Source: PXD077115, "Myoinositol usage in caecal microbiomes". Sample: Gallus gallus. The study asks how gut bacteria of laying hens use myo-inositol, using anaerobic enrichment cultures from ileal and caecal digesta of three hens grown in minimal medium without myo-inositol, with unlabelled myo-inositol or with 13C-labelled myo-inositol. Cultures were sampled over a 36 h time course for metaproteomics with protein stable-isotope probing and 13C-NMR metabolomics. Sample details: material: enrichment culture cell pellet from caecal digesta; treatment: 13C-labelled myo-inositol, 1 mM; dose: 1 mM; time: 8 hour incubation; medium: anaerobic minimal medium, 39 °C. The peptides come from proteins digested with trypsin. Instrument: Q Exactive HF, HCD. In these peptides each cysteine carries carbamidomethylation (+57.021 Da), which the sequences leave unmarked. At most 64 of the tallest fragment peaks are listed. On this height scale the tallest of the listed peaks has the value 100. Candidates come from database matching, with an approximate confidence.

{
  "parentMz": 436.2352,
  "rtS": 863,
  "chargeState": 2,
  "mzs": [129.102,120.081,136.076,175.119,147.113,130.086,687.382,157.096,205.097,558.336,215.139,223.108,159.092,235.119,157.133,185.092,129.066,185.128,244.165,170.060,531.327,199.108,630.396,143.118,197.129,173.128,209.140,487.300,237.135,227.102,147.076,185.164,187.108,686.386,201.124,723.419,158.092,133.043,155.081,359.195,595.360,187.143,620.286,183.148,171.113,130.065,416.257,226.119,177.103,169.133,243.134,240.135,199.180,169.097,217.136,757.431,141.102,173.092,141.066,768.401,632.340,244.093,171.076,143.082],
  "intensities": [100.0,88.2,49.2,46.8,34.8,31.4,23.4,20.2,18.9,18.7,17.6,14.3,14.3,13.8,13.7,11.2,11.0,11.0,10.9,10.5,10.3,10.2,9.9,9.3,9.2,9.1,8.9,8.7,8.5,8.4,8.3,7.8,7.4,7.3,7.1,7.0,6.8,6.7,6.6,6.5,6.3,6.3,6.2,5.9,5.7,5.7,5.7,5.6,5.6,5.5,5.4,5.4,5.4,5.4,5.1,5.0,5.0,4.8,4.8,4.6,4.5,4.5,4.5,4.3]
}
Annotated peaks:
175.119 y1
416.257 y3
487.300 y4
558.336 y5
687.382 y6
185.092 b2
158.092 y1-17
157.096 a2
Likeliest peptide: SPEAALQR [confident]
Monoisotopic mass: 870.4559 Da | Explained intensity: 17% | Cleavages seen: 5 of 7 | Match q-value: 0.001 | Source protein: Serine hydrolase-like (pseudo (SERHL, F1NJK4) | Protein positions: 163-170 | Residues whose order the peaks leave open: S1-P2, L6-Q7